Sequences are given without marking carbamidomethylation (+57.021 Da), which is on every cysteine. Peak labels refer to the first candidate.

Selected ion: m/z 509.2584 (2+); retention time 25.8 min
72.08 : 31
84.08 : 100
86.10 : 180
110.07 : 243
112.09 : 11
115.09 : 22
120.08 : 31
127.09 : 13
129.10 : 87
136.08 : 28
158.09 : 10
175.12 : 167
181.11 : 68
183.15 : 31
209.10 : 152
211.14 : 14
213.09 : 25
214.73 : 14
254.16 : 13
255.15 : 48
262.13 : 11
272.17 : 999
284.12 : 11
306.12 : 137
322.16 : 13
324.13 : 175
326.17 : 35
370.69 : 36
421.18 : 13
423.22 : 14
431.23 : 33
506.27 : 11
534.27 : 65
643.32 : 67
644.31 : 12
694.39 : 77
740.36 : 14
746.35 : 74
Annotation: 175.12 y1 | 272.17 y2 | 694.39 y6 | 209.10 b2 | 324.13 b3 | 421.18 b4 | 534.27 b5 | 746.35 b7 | 158.09 y1-NH3 | 254.16 y2-H2O | 255.15 y2-NH3 | 306.12 b3-H2O | 181.11 a2 | 506.27 a5 | 183.15 internal PI-CO | 211.14 internal PI | 213.09 internal DP | 284.12 internal ADP | 326.17 internal DPI | 423.22 internal DPIP | 86.10 immonium L/I | 110.07 immonium H | 112.09 immonium R-NH3
Leading candidate: HADPIPDPR
P(correct): 0.99
PTMs: none
Mass error: -1.7 ppm
Intensity explained: 83%
Bond coverage: 6 of 8
Residues whose order the peaks leave open: H1-A2, P6-D7

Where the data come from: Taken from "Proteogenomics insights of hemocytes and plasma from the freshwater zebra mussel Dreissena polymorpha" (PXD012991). The origin of the sample is Dreissena polymorpha. Digestion was done with trypsin. Acquisition instrument: Q Exactive.